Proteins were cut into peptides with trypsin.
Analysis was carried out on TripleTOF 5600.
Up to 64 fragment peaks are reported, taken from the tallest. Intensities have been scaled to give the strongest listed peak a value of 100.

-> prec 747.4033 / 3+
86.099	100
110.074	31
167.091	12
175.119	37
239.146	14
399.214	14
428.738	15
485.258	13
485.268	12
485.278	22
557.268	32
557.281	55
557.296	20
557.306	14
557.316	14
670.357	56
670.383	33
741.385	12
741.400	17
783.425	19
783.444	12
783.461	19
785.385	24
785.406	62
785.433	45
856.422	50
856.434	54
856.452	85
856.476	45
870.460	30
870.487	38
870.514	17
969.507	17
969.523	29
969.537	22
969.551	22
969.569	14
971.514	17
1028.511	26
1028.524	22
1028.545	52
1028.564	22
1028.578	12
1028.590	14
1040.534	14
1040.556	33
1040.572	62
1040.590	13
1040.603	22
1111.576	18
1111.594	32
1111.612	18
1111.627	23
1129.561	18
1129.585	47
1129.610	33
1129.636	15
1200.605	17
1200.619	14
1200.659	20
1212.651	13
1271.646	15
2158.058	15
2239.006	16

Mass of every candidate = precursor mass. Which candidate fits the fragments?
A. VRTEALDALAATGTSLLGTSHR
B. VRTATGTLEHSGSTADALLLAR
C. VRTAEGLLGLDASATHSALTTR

Option A. Ion types: b and y; matched: 21 for A, 2 for B and 3 for C.

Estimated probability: 0.99
Peak identities: 175.119 = y1, 399.214 = y3, 557.281 = y5, 670.357 = y6, 783.444 = y7, 870.487 = y8, 971.514 = y9, 1028.545 = y10, 1129.585 = y11, 1200.619 = y12, 1271.646 = y13, 557.306 = b5, 670.383 = b6, 785.406 = b7, 856.452 = b8, 428.738 = b8^2, 969.537 = b9, 485.268 = b9^2, 1040.572 = b10, 1111.612 = b11, 1212.651 = b12, 1111.594 = y11-18, 239.146 = b2-17, 741.400 = parent-18^3, 86.099 = Imm-L/I, 110.074 = Imm-H